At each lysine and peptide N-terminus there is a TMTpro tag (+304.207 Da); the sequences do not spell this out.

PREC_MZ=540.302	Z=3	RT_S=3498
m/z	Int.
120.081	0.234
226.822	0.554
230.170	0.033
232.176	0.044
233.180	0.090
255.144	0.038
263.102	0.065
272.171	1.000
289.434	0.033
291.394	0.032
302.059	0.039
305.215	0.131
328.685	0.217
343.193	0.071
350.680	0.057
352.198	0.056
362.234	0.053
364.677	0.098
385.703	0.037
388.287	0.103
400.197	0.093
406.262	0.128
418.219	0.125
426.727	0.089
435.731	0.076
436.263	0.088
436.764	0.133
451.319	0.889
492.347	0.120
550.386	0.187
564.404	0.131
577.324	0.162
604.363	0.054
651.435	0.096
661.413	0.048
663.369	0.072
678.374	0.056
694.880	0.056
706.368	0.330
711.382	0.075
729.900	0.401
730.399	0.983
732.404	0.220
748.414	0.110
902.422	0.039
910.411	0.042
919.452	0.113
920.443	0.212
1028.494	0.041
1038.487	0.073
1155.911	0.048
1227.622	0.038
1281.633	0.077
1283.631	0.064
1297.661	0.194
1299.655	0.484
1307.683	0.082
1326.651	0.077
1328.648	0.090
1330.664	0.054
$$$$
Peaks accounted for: Imm-F (120.081), intact tag (305.215), b1 (406.262), y1 (451.319), y2 (564.404), b3 (577.324), y3 (651.435), a4 (678.374), b4 (706.368)
Peptide matches:
* TNGEFDSLK (confidence 0.99)
PTMs: only the fixed ones
Molecular formula: C59[13C]14H117N13[15N]4O23
Calculated monoisotopic mass: 1617.8859 Da
Share of listed intensity explained: 23%
Backbone bonds with an ion: 6 of 8
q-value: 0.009
From protein: NolG efflux transporter (nolG, Q6MM46)
Protein positions: 229-237
Protein's organism: Bdellovibrio bacteriovorus

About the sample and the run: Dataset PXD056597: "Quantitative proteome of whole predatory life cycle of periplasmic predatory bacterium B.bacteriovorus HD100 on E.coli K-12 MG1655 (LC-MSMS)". The material is from Bdellovibrio bacteriovorus HD100. Experimental condition: strain: HD100 and K-12 MG1655; material: cell pellet; genotype: wild type; medium: Ca/HEPES buffer. Digestion of the proteins employed trypsin. For these measurements the instrument was Orbitrap Fusion Lumos.